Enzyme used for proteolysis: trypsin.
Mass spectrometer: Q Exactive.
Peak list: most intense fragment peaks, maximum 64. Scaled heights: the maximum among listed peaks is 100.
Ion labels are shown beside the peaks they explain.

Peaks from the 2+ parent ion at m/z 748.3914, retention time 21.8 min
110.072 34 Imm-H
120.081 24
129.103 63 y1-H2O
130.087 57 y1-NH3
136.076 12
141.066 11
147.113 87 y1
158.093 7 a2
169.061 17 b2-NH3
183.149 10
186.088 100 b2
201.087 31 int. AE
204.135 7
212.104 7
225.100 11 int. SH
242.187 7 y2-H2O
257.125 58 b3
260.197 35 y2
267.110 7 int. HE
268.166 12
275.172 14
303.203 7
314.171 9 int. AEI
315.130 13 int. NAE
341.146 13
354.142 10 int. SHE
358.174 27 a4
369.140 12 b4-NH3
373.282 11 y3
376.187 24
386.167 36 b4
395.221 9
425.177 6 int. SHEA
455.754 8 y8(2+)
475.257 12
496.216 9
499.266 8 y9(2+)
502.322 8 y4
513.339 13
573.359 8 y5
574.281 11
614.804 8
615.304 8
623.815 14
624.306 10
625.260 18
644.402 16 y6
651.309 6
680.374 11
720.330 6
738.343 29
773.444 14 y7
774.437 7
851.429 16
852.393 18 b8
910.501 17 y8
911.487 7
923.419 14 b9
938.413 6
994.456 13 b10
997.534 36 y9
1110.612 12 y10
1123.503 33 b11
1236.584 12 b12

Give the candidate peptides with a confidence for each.
ANAEISHEAAELLK (prob. 0.99)